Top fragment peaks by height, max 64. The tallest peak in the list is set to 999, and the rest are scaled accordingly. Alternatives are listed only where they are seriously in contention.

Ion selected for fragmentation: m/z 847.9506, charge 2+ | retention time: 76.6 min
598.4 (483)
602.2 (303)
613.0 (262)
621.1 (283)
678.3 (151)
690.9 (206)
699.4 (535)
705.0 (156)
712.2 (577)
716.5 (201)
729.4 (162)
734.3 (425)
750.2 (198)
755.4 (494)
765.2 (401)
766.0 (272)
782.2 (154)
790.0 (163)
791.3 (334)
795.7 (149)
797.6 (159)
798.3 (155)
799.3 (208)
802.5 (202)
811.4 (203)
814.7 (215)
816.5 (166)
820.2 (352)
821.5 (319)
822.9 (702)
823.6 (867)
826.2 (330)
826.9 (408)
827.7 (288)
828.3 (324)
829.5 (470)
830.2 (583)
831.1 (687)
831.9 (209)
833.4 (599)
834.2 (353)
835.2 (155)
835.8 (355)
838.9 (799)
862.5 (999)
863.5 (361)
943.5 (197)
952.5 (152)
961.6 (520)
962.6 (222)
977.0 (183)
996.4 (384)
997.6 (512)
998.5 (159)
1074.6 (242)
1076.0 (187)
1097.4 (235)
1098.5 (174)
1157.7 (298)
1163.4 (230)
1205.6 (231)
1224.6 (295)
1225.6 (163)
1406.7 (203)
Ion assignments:
598.4  y(6)
602.2  y(11)++
621.1  b(5)
699.4  y(7)
734.3  b(6)
833.4  b(7)
834.2  b(7) iso1
838.9  precursor-H2O++
862.5  y(8)
863.5  y(8) iso1
943.5  y(9)-H2O
961.6  y(9)
962.6  y(9) iso1
996.4  b(8)
1074.6  y(10)
1097.4  b(9)
1098.5  b(9) iso1
1406.7  b(12)
Leading candidate: DFTQELVYTPLVAAK 99%
Chemical formula: C79H123N17O24
Precursor mass error: -3.6 ppm
Explained intensity: 35%
Bond coverage: 7 of 14
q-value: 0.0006
Order taken from the database: D1-Q4, P10-V12, A13-K15

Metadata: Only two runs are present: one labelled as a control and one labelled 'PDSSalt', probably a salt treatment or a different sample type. Cleaved with trypsin. Peptides were fragmented with CID. Fragment tolerance: 0.5 m/z.